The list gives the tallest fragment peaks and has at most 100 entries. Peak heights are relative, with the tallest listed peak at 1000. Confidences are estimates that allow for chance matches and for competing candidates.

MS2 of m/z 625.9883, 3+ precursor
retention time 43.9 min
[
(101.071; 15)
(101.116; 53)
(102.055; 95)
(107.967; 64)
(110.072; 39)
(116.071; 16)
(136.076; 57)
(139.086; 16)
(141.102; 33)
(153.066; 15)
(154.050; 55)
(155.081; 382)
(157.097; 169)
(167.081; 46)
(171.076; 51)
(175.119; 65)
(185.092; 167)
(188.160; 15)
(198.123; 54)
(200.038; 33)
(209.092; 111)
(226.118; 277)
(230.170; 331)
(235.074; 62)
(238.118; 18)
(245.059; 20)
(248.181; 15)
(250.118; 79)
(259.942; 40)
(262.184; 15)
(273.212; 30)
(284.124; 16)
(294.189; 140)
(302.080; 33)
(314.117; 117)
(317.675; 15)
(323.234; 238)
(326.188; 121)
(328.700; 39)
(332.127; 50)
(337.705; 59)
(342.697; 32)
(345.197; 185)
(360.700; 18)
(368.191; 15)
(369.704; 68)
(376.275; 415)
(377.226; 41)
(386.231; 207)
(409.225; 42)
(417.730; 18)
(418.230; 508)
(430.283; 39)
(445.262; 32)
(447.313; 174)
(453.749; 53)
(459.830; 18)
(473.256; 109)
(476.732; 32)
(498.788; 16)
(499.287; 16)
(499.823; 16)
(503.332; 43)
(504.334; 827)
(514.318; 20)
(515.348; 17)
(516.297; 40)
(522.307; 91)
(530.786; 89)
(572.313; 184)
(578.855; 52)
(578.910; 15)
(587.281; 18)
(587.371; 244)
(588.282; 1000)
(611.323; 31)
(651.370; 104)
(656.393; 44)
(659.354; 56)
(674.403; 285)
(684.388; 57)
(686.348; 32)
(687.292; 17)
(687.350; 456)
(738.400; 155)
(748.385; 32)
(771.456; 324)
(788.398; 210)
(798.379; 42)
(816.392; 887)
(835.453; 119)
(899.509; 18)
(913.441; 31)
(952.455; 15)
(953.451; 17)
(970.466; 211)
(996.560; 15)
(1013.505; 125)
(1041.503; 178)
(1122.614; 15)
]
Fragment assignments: 376.275 y(1) | 447.313 y(2) | 504.334 y(3) | 651.370 y(4) | 326.188 y(4)^2 | 738.400 y(5) | 369.704 y(5)^2 | 835.453 y(6) | 418.230 y(6)^2 | 453.749 y(7)^2 | 530.786 y(9)^2 | 345.197 b(1) | 473.256 b(2) | 588.282 b(3) | 687.350 b(4) | 816.392 b(5) | 913.441 b(6) | 970.466 b(7) | 1041.503 b(8) | 430.283 y(2)-NH3 | 587.371 y(4)-CH4SO | 294.189 y(4)-CH4SO^2 | 317.675 y(4)-NH3^2 | 674.403 y(5)-CH4SO | 337.705 y(5)-CH4SO^2 | 360.700 y(5)-H2O^2 | 771.456 y(6)-CH4SO | 386.231 y(6)-CH4SO^2 | 409.225 y(6)-H2O^2 | 899.509 y(8)-CH4SO | 996.560 y(9)-CH4SO | 498.788 y(9)-CH4SO^2 | 798.379 b(5)-H2O | 952.455 b(7)-H2O | 445.262 a(2) | 659.354 a(4) | 788.398 a(5) | 1013.505 a(8) | 155.081 internal PG | 157.097 internal PS-CO | 167.081 internal PS-H2O | 185.092 internal PS | 226.118 internal PGA | 235.074 internal SM[Oxidation] | 284.124 internal EPG | 314.117 internal PSM[Oxidation]-H2O | 332.127 internal PSM[Oxidation] | 101.071 imm(Q) | 102.055 imm(E) | 230.170 cleaved tag | 499.287 y(9)-CH4SO^2 iso1 | 953.451 b(7)-H2O iso1
Best hit: [TMT6plex]-DQDVEPGAPSM[Oxidation]GAK[TMT6plex] (99%)
Mods: a TMT 6/10/11-plex tag on the N-terminus, oxidation on M11 and a TMT 6/10/11-plex tag on K14; Chemical formula: C73[13C]8H132N18[15N]2O28S; Mass error: -1.0 ppm; Matched intensity: 82%; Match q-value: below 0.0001; Organism: Mus musculus; Neutral mass: 1874.943 Da; Residues whose order the peaks leave open: none

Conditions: Sample from Mus musculus. Sample details: material: CD4+ T cell blasts; extract: streptavidin affinity purification; mixed: p110δ-AviTag vs control pull-down, unstimulated vs TCR-stimulated. The sample was digested using trypsin. Instrument = Q Exactive Plus; fragmentation = HCD.